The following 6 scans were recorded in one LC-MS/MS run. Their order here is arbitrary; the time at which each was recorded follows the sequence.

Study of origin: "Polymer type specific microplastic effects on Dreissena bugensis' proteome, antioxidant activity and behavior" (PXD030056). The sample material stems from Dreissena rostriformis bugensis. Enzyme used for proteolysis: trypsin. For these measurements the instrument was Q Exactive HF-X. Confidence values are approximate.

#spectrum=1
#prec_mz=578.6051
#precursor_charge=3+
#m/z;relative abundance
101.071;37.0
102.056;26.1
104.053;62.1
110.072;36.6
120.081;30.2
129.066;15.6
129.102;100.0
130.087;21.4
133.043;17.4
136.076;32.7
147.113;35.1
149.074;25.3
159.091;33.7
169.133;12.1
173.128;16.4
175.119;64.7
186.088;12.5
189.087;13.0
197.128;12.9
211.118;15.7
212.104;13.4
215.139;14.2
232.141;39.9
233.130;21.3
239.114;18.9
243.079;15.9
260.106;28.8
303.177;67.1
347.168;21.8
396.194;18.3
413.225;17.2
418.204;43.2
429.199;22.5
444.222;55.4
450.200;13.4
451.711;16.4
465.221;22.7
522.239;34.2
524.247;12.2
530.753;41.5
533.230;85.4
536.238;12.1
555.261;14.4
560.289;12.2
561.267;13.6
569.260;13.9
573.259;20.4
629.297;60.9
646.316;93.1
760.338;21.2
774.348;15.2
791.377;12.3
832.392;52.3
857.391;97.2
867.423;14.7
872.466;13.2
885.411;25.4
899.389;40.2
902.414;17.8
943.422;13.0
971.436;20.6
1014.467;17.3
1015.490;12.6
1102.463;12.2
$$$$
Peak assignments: 101.071 = imm. Q; 102.056 = imm. E; 133.043 = imm. C(cam); 159.091 = imm. W; 175.119 = y1; 211.118 = b2-NH3; 232.141 = y2; 303.177 = y3; 418.204 = y4; 451.711 = b7 2+; 533.230 = y5; 536.238 = b8-NH3 2+; 646.316 = y6; 774.348 = b6; 832.392 = y7; 902.414 = b7; 943.422 = y8-NH3
Possible sequences:
- ARKEC(cam)EQWLDDAGR [99%]
Eluted at 49.5 min

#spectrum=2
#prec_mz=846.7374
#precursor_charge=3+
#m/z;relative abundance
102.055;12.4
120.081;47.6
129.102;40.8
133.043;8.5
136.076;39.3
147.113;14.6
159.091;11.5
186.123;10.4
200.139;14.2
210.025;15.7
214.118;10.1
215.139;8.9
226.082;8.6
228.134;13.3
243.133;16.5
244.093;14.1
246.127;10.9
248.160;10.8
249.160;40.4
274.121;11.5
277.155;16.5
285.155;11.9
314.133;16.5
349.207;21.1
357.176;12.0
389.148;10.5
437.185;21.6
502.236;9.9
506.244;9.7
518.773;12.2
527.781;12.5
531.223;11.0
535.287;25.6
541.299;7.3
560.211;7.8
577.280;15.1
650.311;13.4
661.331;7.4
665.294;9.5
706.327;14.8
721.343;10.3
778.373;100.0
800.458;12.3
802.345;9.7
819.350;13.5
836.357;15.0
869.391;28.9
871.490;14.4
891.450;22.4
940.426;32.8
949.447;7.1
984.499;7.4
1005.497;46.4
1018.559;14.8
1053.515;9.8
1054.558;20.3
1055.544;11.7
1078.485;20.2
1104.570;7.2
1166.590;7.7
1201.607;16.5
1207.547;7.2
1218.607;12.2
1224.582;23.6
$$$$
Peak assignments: 102.055 = imm. E; 129.102 = y1-H2O; 133.043 = imm. C(cam); 136.076 = imm. Y; 147.113 = y1; 159.091 = imm. W; 186.123 = internal-NV-CO; 200.139 = internal-NI-CO; 214.118 = internal-NV; 215.139 = internal-IE-CO; 226.082 = internal-EN-H2O; 228.134 = internal-NI; 243.133 = internal-IE; 244.093 = internal-EN; 246.127 = internal-IC(cam)-CO; 248.160 = y2; 249.160 = a2; 274.121 = internal-IC(cam); 277.155 = b2; 285.155 = internal-NGI; 349.207 = y3; 357.176 = internal-LEN; 389.148 = internal-C(cam)LD; 437.185 = b3; 502.236 = internal-IC(cam)LD; 535.287 = y4; 650.311 = y5; 665.294 = b5; 721.343 = y6; 778.373 = y7; 836.357 = b7; 891.450 = y8; 949.447 = b8; 1005.497 = y9; 1078.485 = b9; 1104.570 = y10; 1218.607 = y11
Possible sequences:
- YIC(cam)LDNGIELENVNIGADWTTK [90%]
Eluted at 146.0 min

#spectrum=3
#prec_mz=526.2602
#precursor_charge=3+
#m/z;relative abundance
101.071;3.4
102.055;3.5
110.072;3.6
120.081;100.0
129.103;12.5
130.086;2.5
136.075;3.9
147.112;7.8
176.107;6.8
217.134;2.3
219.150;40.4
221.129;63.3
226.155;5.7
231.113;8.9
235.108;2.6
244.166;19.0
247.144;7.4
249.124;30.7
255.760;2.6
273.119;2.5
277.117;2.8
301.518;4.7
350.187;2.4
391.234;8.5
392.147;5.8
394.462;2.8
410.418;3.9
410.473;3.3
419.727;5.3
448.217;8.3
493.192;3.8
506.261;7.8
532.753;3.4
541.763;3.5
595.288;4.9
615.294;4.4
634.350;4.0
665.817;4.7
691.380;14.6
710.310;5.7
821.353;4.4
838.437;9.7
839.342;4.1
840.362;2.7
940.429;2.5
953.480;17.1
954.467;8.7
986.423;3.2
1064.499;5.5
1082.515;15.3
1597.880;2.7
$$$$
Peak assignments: 102.055 = imm. E; 120.081 = imm. F; 129.103 = y1-H2O; 130.086 = y1-NH3; 147.112 = y1; 219.150 = a2; 221.129 = internal-FT-CO; 226.155 = y2-H2O; 231.113 = internal-FT-H2O; 244.166 = y2; 247.144 = b2; 249.124 = internal-FT; 277.117 = internal-FE; 391.234 = y3; 392.147 = internal-FED; 419.727 = y7 2+; 448.217 = internal-DFGK; 493.192 = internal-TFED; 506.261 = y4; 532.753 = y9-H2O 2+; 541.763 = y9 2+; 615.294 = y10 2+; 634.350 = y5; 665.817 = y11 2+; 691.380 = y6; 838.437 = y7; 953.480 = y8; 1064.499 = y9-H2O; 1082.515 = y9
Possible sequences:
- VFTFEDFGKDFPK [99%]
Eluted at 118.0 min

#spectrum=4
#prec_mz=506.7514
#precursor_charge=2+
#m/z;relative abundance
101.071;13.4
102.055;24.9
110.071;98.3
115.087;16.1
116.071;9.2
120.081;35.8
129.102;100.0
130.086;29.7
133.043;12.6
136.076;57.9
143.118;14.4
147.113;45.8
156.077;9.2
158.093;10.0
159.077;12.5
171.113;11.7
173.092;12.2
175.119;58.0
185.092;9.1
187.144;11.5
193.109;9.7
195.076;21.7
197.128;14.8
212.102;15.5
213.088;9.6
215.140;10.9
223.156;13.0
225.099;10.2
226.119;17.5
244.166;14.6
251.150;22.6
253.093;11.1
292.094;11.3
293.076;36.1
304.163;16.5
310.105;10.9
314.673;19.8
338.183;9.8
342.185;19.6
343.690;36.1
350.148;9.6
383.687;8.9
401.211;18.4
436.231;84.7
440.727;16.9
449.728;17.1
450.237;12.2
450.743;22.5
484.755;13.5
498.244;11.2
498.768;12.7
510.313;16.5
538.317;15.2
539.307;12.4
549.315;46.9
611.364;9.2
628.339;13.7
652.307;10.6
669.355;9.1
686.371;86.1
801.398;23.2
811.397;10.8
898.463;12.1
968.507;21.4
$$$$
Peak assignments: 110.071 = imm. H; 120.081 = imm. F; 143.118 = internal-IG-CO; 158.093 = y1-NH3; 171.113 = internal-IG; 175.119 = y1; 185.092 = internal-PD-CO; 195.076 = b2-NH3; 212.102 = b2; 213.088 = internal-PD; 223.156 = internal-HI-CO; 225.099 = internal-DH-CO; 251.150 = internal-HI; 253.093 = internal-DH; 310.105 = b3-NH3; 343.690 = y6 2+; 350.148 = internal-PDH; 436.231 = y4; 440.727 = y8-H2O 2+; 449.728 = y8 2+; 498.244 = precursor-NH3 2+; 549.315 = y5; 669.355 = y6-NH3; 686.371 = y6; 801.398 = y7; 898.463 = y8
Possible sequences:
- NPDHIGGFR [99%]
Eluted at 40.6 min

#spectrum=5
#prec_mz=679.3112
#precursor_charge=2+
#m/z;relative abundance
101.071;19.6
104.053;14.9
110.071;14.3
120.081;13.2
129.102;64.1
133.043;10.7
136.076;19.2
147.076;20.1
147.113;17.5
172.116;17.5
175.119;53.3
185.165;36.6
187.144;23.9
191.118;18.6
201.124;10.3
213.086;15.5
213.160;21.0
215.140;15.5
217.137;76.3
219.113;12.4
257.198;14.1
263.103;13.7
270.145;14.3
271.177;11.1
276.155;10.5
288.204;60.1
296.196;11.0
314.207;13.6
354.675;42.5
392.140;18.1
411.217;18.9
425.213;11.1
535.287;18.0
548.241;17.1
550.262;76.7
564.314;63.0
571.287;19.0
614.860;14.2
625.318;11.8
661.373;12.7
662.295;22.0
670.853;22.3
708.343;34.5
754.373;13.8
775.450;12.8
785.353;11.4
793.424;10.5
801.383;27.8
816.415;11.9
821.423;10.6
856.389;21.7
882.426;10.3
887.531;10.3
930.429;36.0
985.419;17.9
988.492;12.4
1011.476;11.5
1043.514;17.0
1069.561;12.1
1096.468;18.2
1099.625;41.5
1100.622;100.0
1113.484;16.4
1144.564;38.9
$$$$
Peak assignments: 101.071 = imm. Q; 104.053 = imm. M; 129.102 = y1-H2O; 133.043 = imm. C(cam); 136.076 = imm. Y; 147.113 = y1; 217.137 = a2; 276.155 = y2; 548.241 = y9-H2O 2+; 625.318 = y5; 785.353 = y6; 856.389 = y7; 985.419 = y8; 1096.468 = y9-NH3; 1113.484 = y9
Possible sequences:
- MIQEAC(cam)SYVEK [99%]
Eluted at 62.1 min

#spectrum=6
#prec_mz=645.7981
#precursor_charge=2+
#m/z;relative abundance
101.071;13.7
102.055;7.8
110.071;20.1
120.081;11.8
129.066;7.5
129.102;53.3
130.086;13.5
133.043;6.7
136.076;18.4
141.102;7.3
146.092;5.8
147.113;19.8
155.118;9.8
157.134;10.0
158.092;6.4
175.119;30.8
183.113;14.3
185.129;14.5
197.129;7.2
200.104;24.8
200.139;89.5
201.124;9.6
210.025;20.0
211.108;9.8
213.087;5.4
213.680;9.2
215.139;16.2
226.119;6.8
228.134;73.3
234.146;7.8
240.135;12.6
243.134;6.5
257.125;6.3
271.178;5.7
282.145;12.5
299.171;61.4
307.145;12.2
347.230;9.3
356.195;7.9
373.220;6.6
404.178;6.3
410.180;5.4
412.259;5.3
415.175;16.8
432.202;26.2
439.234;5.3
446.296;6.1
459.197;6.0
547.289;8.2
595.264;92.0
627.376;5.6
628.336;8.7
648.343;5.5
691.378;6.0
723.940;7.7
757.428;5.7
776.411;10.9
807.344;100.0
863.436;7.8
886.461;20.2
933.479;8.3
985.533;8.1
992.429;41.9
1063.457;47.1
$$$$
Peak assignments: 101.071 = imm. Q; 129.066 = internal-AG; 133.043 = imm. C(cam); 136.076 = imm. Y; 157.134 = internal-LA-CO; 158.092 = y1-NH3; 175.119 = y1; 185.129 = internal-LA; 200.139 = a2; 211.108 = b2-NH3; 213.087 = internal-PD; 226.119 = internal-QP; 228.134 = b2; 257.125 = internal-AGQ; 271.178 = a3; 282.145 = b3-NH3; 299.171 = b3; 356.195 = b4; 404.178 = y6 2+; 415.175 = y3-NH3; 432.202 = y3; 459.197 = y7-H2O 2+; 595.264 = y4; 807.344 = y6; 992.429 = y8; 1063.457 = y9
Possible sequences:
- NLAGQPDYPC(cam)R [99%]
Eluted at 55.5 min